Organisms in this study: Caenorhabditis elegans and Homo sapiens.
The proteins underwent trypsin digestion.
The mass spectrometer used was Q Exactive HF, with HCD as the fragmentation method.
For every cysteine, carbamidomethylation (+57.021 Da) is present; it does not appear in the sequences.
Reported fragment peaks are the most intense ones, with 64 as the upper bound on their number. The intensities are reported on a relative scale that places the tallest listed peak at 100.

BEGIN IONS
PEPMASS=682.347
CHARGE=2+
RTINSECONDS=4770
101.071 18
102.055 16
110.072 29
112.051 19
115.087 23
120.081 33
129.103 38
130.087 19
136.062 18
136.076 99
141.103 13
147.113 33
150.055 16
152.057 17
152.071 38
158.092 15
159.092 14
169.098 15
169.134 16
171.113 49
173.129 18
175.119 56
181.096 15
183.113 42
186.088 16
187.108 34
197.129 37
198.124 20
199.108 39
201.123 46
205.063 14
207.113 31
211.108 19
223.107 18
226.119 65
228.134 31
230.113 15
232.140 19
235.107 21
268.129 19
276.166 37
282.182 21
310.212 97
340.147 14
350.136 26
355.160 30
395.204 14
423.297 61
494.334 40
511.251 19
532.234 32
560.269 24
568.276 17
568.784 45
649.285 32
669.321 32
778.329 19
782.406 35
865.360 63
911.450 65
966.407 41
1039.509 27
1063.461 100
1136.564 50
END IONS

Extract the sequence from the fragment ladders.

The precursor at m/z 682.347 with charge 2+ has a neutral mass of 1362.679 Da.

We read the y series from the C-terminus, starting from water plus a proton (19.018):
y1 175.119: +156.101 = R
y2 276.166: +101.047 = T
y4 568.276: +292.110 = a gap that fits E + Y (order open)
y5 669.321: +101.045 = T
y6 782.406: +113.085 = L/I
y7 911.450: +129.044 = E
y8 1039.509: +128.059 = Q
y9 1136.564: +97.055 = P
MH+ exceeds the last y ion by 227.12, corresponding to a gap that fits A + R, or L/I + N, or Q + V (order open)

Together the steps give [227.12 Da]PQELT[292.110 Da]TR, with each open stretch written as its mass. Mass does not tell L from I, so L stands for either.

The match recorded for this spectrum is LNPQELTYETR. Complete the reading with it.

Gap 227.12 -> LN (227.127)
Gap 292.110 -> YE (292.106)
Peptide mass: 1362.678 Da (calculated).

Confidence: high
Marked peaks: 175.119 y1, 276.166 y2, 568.276 y4, 669.321 y5, 782.406 y6, 911.450 y7, 1039.509 y8, 1136.564 y9, 568.784 y9(2+), 228.134 b2, 158.092 y1-NH3, 511.251 y8-H2O(2+), 560.269 y9-NH3(2+), 211.108 b2-NH3, 355.160 int PQE, 101.071 immonium Q, 102.055 immonium E, 136.076 immonium Y